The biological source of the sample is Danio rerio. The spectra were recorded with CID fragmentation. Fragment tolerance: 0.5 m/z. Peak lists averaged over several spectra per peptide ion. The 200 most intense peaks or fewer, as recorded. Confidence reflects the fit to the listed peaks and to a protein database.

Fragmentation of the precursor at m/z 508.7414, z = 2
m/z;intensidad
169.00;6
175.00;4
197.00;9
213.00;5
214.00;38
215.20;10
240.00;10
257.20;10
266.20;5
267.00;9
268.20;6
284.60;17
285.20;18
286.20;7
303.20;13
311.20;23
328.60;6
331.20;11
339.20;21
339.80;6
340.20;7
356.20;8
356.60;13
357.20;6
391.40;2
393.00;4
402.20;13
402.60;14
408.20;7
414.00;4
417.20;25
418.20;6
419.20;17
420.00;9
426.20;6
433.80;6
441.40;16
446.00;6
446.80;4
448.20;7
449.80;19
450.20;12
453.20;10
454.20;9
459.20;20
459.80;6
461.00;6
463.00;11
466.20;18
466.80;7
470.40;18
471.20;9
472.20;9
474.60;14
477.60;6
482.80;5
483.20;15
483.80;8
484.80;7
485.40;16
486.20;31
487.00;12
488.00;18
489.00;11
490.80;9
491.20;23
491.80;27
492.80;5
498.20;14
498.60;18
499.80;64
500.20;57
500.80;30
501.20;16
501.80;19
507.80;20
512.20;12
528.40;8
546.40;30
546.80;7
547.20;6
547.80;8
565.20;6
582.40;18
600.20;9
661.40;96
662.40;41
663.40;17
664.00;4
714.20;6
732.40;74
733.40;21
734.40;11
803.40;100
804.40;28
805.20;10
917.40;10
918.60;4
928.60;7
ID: VNAADENQR
Chance of being right: 99%
Modified residues: none
Order taken from the database: none
Peak annotations: 803.40 y7; 661.40 y5; 732.40 y6; 499.80 prec-H2O^2+; 662.40 y5 13C; 214.00 b2; 546.40 y4; 804.40 y7 13C; 417.20 y3; 733.40 y6 13C; 339.20 b4-NH3; 285.20 b3; 303.20 y2; 331.20 y5^2+; 917.40 y8; 453.20 b5-H2O; 257.20 a3; 197.00 b2-NH3; 600.20 b6; 356.20 b4; 418.20 y3 13C; 918.60 y8 13C; 175.00 y1